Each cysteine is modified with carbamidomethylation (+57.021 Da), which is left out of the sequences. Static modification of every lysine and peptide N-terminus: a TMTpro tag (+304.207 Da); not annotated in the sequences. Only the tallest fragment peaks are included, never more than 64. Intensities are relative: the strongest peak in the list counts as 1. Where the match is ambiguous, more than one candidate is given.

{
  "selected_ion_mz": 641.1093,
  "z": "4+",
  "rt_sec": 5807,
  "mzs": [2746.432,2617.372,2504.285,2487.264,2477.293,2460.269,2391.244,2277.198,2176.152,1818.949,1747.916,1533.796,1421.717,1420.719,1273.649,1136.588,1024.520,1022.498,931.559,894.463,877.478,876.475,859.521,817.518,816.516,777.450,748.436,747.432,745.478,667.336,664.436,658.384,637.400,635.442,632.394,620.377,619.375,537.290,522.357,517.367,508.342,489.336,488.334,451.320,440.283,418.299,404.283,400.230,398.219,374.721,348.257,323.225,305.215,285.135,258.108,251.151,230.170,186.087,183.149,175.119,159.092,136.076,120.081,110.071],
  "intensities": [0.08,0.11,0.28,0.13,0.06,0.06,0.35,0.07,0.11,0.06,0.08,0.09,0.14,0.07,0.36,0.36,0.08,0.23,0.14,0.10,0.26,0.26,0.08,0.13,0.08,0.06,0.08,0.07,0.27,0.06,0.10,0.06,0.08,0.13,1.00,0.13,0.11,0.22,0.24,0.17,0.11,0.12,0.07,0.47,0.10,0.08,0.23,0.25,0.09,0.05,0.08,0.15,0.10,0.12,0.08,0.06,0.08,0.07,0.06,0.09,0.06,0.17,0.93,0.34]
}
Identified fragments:
y1 175.119
y3 400.230
y4 537.290
y8 1022.498
b1 404.283
b2 517.367
b3 632.394
b4 745.478
b5 816.516
int(LFH) 398.219
Imm-H 110.071
Imm-F 120.081
cleaved tag 305.215
Plausible peptides:
#1 VLDIANVLFHLEQVEHPQR | 0.99
Mods: only the fixed ones | Calculated monoisotopic mass: 2560.4086 Da | Error: -0.2 ppm | Explained intensity: 38% | Cleavages seen: 9 of 18 | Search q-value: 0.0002 | Protein's organism: Rattus norvegicus | Precursor neutral mass: 2560.408 Da | Stretches of unproven order: N6-L11, E12-E15, P17-Q18

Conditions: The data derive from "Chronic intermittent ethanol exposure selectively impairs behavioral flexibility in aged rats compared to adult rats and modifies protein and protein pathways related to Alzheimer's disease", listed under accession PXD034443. Material from Rattus norvegicus was analysed. Experimental condition: material: hippocampus; time: young adult (8 weeks old at start); tmt mix: ethanol gavage and water gavage rats; fraction: 16. Protein cleavage by trypsin. Run on Q Exactive HF.